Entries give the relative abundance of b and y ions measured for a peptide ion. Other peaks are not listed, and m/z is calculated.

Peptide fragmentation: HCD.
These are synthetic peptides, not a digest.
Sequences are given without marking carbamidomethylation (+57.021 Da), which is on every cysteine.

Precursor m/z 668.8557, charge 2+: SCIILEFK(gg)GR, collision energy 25
863.473 (999) "y6"
361.154 (769) "b3"
976.557 (749) "y7"
750.389 (659) "y5"
248.070 (609) "b2"
621.347 (390) "y4"
474.238 (330) "b4"
1089.641 (320) "y8"
232.140 (140) "y2"
587.322 (130) "b5"
545.324 (90) "y8²⁺"
716.365 (90) "b6"
625.340 (50) "y9²⁺"
1105.571 (50) "b8"
175.119 (30) "y1"
432.240 (20) "y6²⁺"
488.782 (20) "y7²⁺"

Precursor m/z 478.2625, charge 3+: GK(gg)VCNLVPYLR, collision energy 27
548.319 (999) "y4"
786.393 (260) "b6"
673.309 (140) "b5"
274.663 (100) "y4²⁺"
647.388 (70) "y5"
393.700 (60) "b6²⁺"
175.119 (20) "y1"
337.158 (20) "b5²⁺"
399.235 (20) "b3"
451.266 (20) "y3"
559.266 (20) "b4"
885.461 (20) "b7"
300.167 (10) "b2"

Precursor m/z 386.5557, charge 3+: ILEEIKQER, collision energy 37
560.315 (999) "y4"
432.220 (719) "y3"
673.399 (509) "y5"
175.119 (500) "y1"
802.442 (400) "y6"
304.162 (230) "y2"
931.484 (170) "y7"
280.661 (130) "y4²⁺"
337.203 (80) "y5²⁺"
227.175 (50) "b2"
466.246 (50) "y7²⁺"
522.788 (20) "y8²⁺"
401.725 (10) "y6²⁺"

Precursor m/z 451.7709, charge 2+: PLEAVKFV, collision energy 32
411.224 (999) "b4"
211.144 (744) "b2"
393.250 (584) "y3"
340.187 (521) "b3"
510.292 (436) "b5"
265.155 (361) "y2"
692.398 (202) "y6"
805.482 (149) "y7"
118.086 (138) "y1"
563.355 (106) "y5"
638.387 (106) "b6"
492.318 (96) "y4"
785.456 (42) "b7"

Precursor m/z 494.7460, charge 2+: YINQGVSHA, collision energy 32
712.337 (999) "y7"
314.146 (519) "y3"
470.236 (420) "y5"
227.114 (320) "y2"
277.155 (220) "b2"
825.421 (140) "y8"
413.214 (90) "y4"
598.294 (90) "y6"
391.198 (70) "b3"
356.672 (30) "y7²⁺"

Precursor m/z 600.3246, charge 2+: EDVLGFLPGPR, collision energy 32
743.420 (999) "y7"
426.246 (659) "y4"
245.077 (460) "b2"
856.504 (440) "y8"
344.145 (290) "b3"
539.330 (250) "y5"
686.398 (200) "y6"
955.572 (60) "y9"
329.193 (40) "y3"
175.119 (20) "y1"
661.319 (20) "b6"
272.172 (10) "y2"
457.229 (10) "b4"
514.251 (10) "b5"

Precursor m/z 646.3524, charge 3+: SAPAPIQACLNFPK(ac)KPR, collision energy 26
805.945 (999) "y13²⁺"
889.990 (420) "y15²⁺"
700.877 (160) "y11²⁺"
841.464 (140) "y14²⁺"
667.425 (100) "y5"
636.848 (80) "y10²⁺"
159.076 (70) "b2"
757.419 (60) "y12²⁺"
256.129 (50) "b3"
272.172 (30) "y2"
327.166 (30) "b4"
334.216 (30) "y5²⁺"
601.329 (30) "y9²⁺"
814.493 (30) "y6"
928.536 (30) "y7"
407.750 (20) "y6²⁺"

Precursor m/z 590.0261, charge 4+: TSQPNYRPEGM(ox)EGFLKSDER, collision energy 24
680.986 (999) "y17³⁺"
723.672 (150) "y18³⁺"
189.087 (60) "b2"
752.683 (60) "y19³⁺"
304.162 (50) "y2"
556.267 (30) "y14³⁺"
648.635 (30) "y16³⁺"
317.146 (20) "b3"
755.846 (20) "y13²⁺"
610.621 (10) "y15³⁺"

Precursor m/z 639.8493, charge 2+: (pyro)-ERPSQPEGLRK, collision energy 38
268.140 (999) "b2"
699.415 (420) "y6"
1011.558 (340) "y9"
473.319 (220) "y4"
580.284 (220) "b5"
566.797 (210) "b10²⁺"
806.379 (160) "b7"
863.401 (110) "b8"
147.113 (80) "y1"
452.225 (70) "b4"
506.283 (70) "y9²⁺"
976.485 (70) "b9"
914.505 (50) "y8"
303.214 (40) "y2"
602.362 (30) "y5"
827.473 (30) "y7"
339.172 (10) "b6²⁺"
350.211 (10) "y6²⁺"
414.240 (10) "y7²⁺"
416.298 (10) "y3"
432.204 (10) "b8²⁺"
677.337 (10) "b6"

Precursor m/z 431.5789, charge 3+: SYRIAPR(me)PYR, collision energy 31
443.767 (999) "y7²⁺"
435.235 (849) "y3"
591.325 (509) "b5"
387.224 (350) "y6²⁺"
175.119 (320) "y1"
218.121 (190) "y3²⁺"
559.809 (190) "b9²⁺"
429.751 (180) "b7²⁺"
351.706 (120) "y5²⁺"
520.288 (120) "b4"
251.103 (110) "b2"
338.182 (100) "y2"
296.166 (70) "b5²⁺"
344.692 (60) "b6²⁺"
478.277 (30) "b8²⁺"

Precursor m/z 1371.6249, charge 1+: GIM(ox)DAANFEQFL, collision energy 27
836.361 (999) "b8"
1240.530 (649) "b11"
575.249 (569) "b6"
965.403 (569) "b9"
1093.462 (539) "b10"
504.212 (470) "b5"
689.292 (410) "b7"
797.383 (220) "y6"
433.175 (180) "b4"
407.229 (170) "y3"
318.148 (110) "b3"
868.420 (110) "y7"
683.340 (100) "y5"
1201.519 (90) "y10"
536.271 (70) "y4"
279.170 (60) "y2"
132.102 (30) "y1"

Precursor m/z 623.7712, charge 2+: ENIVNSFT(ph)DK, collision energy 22
791.297 (999) "y6"
890.366 (839) "y7"
1003.450 (400) "y8"
677.254 (390) "y5"
244.093 (380) "b2"
357.177 (270) "b3"
502.228 (180) "y8²⁺"
443.154 (140) "y3"
456.245 (110) "b4"
147.113 (100) "y1"

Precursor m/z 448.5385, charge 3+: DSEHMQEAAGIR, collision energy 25
416.262 (999) "y4"
345.224 (569) "y3"
487.299 (480) "y5"
857.309 (320) "b7"
728.267 (230) "b6"
429.158 (220) "b7²⁺"
616.341 (220) "y6"
571.275 (160) "y10²⁺"
614.791 (140) "y11²⁺"
469.168 (110) "b4"
208.634 (100) "y4²⁺"
600.208 (100) "b5"
175.119 (90) "y1"
464.677 (90) "b8²⁺"
203.066 (80) "b2"
364.637 (80) "b6²⁺"
506.753 (80) "y9²⁺"
928.346 (80) "b8"
875.440 (70) "y8"
288.203 (50) "y2"
744.400 (40) "y7"
244.153 (20) "y5²⁺"